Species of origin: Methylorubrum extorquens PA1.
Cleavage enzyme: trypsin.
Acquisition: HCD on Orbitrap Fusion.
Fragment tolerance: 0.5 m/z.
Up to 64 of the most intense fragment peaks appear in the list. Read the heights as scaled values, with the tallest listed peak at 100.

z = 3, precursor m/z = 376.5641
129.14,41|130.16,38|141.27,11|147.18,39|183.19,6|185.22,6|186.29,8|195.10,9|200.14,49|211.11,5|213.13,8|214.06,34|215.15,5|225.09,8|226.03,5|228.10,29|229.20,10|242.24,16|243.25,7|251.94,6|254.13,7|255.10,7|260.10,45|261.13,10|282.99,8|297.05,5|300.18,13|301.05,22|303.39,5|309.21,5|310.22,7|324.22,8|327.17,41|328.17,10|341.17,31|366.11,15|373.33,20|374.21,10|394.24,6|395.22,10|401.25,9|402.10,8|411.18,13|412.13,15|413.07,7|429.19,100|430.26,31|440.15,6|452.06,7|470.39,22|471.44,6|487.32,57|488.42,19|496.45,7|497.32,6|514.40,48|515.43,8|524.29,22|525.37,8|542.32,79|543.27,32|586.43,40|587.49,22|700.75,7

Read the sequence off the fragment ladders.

For precursor m/z 376.5641 and charge 3+: neutral mass 1126.670 Da.

From the C-terminus, the y series, with water plus one proton (19.018) as its origin:
y1 147.18: +128.16 = K/Q
y2 260.10: +112.92 = L/I
y3 373.33: +113.23 = L/I
y4 487.32: +113.99 = N
y5 586.43: +99.11 = V
From the last y ion up to MH+: 541.25 = unidentified residues

Beginning at a proton (1.007), read the b ions from the N-terminus:
b2 186.29: +185.28 = a gap (could be A + N, or G + K/Q, in either order)
b? 300.18: +113.89 = a mass that would fit N, or G + G
b? 429.19: +129.01 = E
b? 542.32: +113.13 = L/I

Combined: [185.28][113.89]ELVNLL(K/Q). These steps give only the mass of each gap. Leu and Ile weigh the same, so both are written L.

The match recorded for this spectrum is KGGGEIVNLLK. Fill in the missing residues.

- KG: calculated 185.116, observed 185.28
- GG: calculated 114.043, observed 113.89
Peptide mass: 1126.671 Da (calculated).

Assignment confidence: 99%
Marked peaks:
129.14  y1-H2O
147.18  y1
186.29  b2
225.09  b3-H2O
242.24  y2-H2O
260.10  y2
300.18  b4
373.33  y3
411.18  b5-H2O
429.19  b5
430.26  b5 M+1
487.32  y4
488.42  y4 M+1
524.29  b6-H2O
525.37  b6-H2O M+1
542.32  b6
543.27  b6 M+1
586.43  y5